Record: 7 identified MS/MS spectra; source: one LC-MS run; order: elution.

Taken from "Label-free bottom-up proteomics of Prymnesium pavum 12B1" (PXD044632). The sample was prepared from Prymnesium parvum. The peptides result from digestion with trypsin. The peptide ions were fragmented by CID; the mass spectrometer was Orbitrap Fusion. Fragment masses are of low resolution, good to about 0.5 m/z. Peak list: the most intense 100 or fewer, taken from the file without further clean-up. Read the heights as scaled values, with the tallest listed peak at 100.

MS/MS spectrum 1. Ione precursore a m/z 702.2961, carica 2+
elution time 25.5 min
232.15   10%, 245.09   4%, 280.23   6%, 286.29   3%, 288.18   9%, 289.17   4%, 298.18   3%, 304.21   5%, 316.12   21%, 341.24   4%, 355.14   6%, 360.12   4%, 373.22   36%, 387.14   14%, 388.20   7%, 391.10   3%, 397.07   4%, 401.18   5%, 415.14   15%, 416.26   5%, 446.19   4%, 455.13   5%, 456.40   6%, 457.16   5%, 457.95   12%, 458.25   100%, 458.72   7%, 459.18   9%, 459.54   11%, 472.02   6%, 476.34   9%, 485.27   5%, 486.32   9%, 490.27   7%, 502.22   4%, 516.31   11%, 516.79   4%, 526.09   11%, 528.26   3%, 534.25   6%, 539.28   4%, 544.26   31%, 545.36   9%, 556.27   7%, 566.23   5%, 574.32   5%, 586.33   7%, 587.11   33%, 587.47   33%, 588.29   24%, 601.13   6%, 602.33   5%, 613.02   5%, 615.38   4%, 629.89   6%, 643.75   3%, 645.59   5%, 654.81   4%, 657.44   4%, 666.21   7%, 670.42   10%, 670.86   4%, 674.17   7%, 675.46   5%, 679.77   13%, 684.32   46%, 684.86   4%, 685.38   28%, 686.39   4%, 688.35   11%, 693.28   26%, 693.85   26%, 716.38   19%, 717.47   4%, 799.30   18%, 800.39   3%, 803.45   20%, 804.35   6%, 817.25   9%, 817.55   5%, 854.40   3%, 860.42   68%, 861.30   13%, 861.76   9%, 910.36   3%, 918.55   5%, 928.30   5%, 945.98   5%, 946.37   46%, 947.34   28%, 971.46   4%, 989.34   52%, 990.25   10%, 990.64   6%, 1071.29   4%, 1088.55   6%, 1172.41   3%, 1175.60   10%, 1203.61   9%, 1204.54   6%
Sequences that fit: {"AEDVEGSEEPEGR": "99%"}
Ion assignments: 232.15: y2, 288.18: a3, 298.18: b3-H2O, 316.12: b3, 387.14: a4, 397.07: b4-H2O, 415.14: b4, 416.26: b4 iso1, 458.25: y4, 486.32: y9-H2O^2, 516.31: a5, 526.09: b5-H2O, 544.26: b5, 545.36: b5 iso1, 587.47: y5, 601.13: b6, 670.42: b7-H2O, 688.35: b7, 693.28: precursor-H2O^2, 716.38: y6, 717.47: y6 iso1, 799.30: b8-H2O, 800.39: b8-H2O iso1, 803.45: y7, 804.35: y7 iso1, 817.25: b8, 860.42: y8, 861.30: y8 iso1, 928.30: b9-H2O, 946.37: b9, 947.34: b9 iso1, 971.46: y9-H2O, 989.34: y9, 990.25: y9 iso1, 1088.55: y10, 1172.41: b11, 1203.61: y11, 1204.54: y11 iso1

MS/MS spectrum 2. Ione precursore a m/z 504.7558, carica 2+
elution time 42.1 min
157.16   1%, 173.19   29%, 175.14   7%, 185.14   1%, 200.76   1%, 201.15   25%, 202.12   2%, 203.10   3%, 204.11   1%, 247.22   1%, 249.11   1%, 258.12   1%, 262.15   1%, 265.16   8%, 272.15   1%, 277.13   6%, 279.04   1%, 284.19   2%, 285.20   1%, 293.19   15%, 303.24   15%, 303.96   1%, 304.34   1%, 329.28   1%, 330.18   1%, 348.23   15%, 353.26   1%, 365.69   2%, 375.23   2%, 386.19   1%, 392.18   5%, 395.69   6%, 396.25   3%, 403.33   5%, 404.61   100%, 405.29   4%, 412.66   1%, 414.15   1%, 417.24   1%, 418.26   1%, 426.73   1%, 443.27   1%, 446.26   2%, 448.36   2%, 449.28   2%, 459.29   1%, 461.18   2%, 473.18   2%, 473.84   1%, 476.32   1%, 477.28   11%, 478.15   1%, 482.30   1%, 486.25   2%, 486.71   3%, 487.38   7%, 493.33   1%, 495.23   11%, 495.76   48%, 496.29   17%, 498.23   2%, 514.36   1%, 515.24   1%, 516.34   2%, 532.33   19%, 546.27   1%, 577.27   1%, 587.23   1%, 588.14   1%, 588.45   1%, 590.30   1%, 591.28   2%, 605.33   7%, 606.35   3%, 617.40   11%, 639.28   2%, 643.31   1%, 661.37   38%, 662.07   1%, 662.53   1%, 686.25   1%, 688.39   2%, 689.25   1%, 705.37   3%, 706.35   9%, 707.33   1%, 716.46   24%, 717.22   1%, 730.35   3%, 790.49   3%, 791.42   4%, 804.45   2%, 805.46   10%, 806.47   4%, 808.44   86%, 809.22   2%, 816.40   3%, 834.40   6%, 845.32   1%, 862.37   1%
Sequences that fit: {"SLFEQTQR": "99%"}
Ion assignments: 173.19: a2, 175.14: y1, 201.15: b2, 303.24: y2, 348.23: b3, 404.61: y6^2, 477.28: b4, 478.15: b4 iso1, 495.76: precursor-H2O^2, 532.33: y4, 605.33: b5, 606.35: b5 iso1, 661.37: y5, 706.35: b6, 707.33: b6 iso1, 790.49: y6-H2O, 791.42: y6-NH3, 808.44: y6, 816.40: b7-H2O, 834.40: b7

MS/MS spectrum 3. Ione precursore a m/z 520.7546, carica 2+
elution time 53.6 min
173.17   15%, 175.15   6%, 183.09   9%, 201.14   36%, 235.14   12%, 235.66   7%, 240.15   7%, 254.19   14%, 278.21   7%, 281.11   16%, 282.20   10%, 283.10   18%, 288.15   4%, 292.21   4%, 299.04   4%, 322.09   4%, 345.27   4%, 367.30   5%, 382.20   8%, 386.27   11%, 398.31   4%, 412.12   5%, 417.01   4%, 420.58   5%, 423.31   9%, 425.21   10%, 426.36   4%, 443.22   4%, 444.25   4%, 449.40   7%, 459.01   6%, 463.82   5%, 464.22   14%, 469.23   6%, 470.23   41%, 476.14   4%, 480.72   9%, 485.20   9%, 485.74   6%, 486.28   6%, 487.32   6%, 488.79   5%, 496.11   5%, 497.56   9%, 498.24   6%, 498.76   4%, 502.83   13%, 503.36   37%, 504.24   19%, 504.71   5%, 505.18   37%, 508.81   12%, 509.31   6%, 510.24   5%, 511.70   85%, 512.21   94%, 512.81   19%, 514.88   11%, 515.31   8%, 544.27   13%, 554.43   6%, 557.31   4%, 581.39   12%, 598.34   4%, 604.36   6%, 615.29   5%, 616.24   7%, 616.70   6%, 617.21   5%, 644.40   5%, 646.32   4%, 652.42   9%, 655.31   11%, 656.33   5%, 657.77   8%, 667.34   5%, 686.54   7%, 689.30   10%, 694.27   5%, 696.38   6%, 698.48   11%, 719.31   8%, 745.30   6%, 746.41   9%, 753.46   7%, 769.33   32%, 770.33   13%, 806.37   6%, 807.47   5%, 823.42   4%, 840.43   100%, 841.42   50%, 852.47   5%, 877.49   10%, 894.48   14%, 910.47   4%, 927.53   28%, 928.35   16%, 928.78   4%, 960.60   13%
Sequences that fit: {"LSANTEFMK": "99%"}
Ion assignments: 173.17: a2, 183.09: b2-H2O, 201.14: b2, 254.19: b3-H2O, 278.21: y2, 386.27: b4, 425.21: y3, 464.22: y8^2, 469.23: b5-H2O, 470.23: b5-NH3, 487.32: b5, 512.21: precursor-H2O^2, 598.34: b6-H2O, 616.24: b6, 655.31: y5, 656.33: y5 iso1, 745.30: b7-H2O, 746.41: b7-NH3, 769.33: y6, 770.33: y6 iso1, 823.42: y7-NH3, 840.43: y7, 841.42: y7 iso1, 877.49: b8-NH3, 894.48: b8, 910.47: y8-NH3, 927.53: y8, 928.35: y8 iso1

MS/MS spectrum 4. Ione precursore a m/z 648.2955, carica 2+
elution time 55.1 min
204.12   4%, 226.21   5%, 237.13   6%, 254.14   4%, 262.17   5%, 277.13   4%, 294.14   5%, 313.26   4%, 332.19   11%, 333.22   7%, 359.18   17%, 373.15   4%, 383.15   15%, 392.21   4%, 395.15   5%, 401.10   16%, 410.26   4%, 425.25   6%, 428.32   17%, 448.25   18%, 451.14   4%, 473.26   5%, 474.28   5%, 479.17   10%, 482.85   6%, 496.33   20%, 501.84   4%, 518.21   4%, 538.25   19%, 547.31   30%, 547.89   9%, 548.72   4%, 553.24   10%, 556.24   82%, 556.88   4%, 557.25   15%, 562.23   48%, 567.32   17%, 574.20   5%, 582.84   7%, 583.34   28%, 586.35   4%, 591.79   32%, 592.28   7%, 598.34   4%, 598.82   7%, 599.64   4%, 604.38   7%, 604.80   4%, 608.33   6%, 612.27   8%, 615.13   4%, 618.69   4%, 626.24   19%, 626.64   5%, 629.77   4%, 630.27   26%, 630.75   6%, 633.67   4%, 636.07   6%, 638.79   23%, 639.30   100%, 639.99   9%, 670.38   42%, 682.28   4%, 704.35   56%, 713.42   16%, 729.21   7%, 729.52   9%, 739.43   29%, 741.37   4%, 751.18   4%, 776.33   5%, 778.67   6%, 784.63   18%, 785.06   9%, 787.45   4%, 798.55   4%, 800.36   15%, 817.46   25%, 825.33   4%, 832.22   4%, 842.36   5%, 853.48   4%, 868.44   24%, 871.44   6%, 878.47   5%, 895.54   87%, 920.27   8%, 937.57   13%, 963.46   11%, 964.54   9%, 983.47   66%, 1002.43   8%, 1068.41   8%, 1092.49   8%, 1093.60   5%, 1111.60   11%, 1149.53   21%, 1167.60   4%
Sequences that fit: {"SDEFLHAYADK": "99%"}
Ion assignments: 262.17: y2, 332.19: b3, 333.22: y3, 451.14: a4, 479.17: b4, 496.33: y4, 547.31: y9^2, 567.32: y5, 574.20: b5-H2O, 592.28: b5, 604.80: y10^2, 639.30: precursor-H2O^2, 704.35: y6, 800.36: b7, 817.46: y7, 963.46: b8, 964.54: y8, 1149.53: b10

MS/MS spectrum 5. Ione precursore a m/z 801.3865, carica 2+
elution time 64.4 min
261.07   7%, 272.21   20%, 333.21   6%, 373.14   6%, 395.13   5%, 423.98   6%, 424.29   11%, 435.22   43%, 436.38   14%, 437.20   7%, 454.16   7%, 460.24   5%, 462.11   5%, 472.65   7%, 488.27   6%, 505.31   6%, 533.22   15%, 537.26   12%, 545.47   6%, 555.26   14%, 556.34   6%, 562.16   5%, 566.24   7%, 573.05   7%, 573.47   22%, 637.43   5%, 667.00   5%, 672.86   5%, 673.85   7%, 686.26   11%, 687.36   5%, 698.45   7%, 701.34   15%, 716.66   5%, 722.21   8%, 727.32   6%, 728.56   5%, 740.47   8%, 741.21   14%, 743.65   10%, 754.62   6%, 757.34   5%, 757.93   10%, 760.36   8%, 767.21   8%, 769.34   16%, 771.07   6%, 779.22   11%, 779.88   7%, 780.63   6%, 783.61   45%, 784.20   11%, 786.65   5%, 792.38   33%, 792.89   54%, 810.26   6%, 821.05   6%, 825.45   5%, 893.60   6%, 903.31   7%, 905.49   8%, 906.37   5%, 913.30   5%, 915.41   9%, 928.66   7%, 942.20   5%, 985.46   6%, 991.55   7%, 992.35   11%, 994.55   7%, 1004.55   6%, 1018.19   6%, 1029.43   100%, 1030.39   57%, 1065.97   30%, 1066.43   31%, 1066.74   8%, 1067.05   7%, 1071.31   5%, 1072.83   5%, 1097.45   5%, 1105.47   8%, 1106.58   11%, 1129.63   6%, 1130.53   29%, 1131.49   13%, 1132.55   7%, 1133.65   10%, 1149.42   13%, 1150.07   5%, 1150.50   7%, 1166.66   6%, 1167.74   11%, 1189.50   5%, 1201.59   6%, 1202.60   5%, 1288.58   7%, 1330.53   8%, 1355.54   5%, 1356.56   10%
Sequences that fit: {"SLLSATPGGEGVGGDER": "99%"}
Ion assignments: 373.14: a4, 454.16: b5-H2O, 533.22: y5, 555.26: b6-H2O, 556.34: b6-H2O iso1, 573.47: b6, 701.34: y15^2, 727.32: b8, 757.93: y16^2, 792.38: precursor-H2O^2, 915.41: y10-NH3, 1029.43: y11, 1030.39: y11 iso1, 1130.53: y12, 1131.49: y12 iso1, 1201.59: y13, 1202.60: y13 iso1, 1288.58: y14

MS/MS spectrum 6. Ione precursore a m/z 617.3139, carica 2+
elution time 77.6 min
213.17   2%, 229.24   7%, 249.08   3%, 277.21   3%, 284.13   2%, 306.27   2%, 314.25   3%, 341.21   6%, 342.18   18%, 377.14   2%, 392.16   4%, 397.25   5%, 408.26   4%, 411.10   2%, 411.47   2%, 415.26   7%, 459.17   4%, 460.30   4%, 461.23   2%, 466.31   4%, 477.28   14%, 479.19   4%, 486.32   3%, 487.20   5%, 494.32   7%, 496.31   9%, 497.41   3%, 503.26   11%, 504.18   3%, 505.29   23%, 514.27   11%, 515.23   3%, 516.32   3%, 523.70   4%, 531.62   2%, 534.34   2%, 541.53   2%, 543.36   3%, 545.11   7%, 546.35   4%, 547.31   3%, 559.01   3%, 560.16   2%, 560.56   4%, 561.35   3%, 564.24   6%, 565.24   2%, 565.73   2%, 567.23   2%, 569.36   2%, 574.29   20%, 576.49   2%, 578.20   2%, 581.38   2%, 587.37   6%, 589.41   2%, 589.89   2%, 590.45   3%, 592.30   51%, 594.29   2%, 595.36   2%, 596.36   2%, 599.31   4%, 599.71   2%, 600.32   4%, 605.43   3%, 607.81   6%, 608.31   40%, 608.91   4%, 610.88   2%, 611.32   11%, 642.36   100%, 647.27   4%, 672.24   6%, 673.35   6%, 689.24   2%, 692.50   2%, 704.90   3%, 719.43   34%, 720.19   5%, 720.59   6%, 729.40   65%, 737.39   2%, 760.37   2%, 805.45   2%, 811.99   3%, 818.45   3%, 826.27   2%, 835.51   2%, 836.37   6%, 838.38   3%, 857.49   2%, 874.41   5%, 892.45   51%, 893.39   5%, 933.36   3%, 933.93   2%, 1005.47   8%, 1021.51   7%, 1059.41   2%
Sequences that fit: {"LDIYSPPAAMR": "99%"}
Ion assignments: 306.27: y2, 314.25: a3, 342.18: b3, 377.14: y3, 477.28: a4, 487.20: b4-H2O, 503.26: y9^2, 505.29: b4, 574.29: b5-H2O, 592.30: b5, 608.31: precursor-H2O^2, 642.36: y6, 729.40: y7, 857.49: b8, 874.41: y8-H2O, 892.45: y8, 893.39: y8 iso1, 1005.47: y9

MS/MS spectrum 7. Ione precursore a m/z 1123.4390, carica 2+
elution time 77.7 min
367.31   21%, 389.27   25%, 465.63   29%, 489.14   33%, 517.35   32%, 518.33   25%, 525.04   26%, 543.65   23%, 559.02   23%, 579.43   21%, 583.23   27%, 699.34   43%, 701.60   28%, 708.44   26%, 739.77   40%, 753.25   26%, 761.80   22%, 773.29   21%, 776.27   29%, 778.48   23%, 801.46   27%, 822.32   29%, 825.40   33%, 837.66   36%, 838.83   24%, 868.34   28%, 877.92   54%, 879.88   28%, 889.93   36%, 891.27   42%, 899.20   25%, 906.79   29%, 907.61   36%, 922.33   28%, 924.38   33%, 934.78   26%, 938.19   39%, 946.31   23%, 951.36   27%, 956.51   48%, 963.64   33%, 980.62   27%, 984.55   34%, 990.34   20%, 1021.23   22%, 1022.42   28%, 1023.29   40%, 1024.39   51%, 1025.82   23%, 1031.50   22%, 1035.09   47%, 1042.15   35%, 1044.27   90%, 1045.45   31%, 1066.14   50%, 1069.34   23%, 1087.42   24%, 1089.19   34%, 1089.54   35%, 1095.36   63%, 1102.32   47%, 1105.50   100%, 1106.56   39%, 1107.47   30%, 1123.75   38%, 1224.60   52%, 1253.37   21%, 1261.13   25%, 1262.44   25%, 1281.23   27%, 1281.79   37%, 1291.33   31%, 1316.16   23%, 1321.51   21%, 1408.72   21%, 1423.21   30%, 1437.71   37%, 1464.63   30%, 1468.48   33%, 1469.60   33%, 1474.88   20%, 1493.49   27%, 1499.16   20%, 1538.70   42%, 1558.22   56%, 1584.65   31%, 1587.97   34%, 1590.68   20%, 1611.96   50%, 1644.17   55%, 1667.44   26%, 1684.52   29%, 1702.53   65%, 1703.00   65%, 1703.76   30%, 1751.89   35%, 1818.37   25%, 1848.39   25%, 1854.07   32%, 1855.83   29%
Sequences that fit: {"VDTIDYADEEEEEEGKDEM": "90%"}
Ion assignments: 579.43: y5, 708.44: y6, 778.48: b7, 1022.42: b9, 1095.36: y9, 1224.60: y10, 1262.44: b11-H2O, 1468.48: y12, 1469.60: y12 iso1, 1538.70: b13, 1703.00: y14